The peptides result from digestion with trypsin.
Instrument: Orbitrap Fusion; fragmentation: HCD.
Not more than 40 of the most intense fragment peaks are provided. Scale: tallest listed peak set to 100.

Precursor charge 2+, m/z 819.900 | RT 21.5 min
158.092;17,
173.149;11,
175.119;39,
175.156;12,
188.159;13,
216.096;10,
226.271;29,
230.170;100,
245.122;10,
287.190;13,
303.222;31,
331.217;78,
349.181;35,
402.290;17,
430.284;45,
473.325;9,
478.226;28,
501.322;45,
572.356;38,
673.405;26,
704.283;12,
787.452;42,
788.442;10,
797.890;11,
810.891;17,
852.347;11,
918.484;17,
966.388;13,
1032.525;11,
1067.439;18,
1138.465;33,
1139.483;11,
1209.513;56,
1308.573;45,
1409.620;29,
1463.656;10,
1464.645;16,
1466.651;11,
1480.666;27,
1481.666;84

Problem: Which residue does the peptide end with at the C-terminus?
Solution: R, that is, arginine.

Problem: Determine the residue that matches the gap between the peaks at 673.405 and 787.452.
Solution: The distance between the peaks is 114.047, which fits the residue mass of asparagine (N), 114.043.

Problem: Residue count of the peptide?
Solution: A total of 13 residues.

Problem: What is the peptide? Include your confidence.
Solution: (tmt)-TVAATNMNEESSR
ID confidence: 99%

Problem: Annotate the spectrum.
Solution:
cleaved tag	230.170
b1	331.217
y11	1209.513
b2	430.284
y12	1308.573
b3	501.322
b6	787.452
y1	175.119
b4	572.356
y3	349.181
y10	1138.465
a1	303.222
y4	478.226
b5	673.405
y9	1067.439
precursor-H2O²⁺	810.891
b7	918.484
a2	402.290
y1-NH3	158.092
y8	966.388
y6-NH3	704.283
y7	852.347
b8	1032.525
y2-NH3	245.122
int. TN	216.096
a3	473.325

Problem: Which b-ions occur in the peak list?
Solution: b1, b2, b3, b4, b5, b6, b7 and b8.

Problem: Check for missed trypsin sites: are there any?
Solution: Zero.

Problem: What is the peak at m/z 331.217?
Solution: m/z 331.217 is b1: the first residue (T), charge 1+.

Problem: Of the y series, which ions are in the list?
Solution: y1, y3, y4, y7, y8, y9, y10, y11 and y12.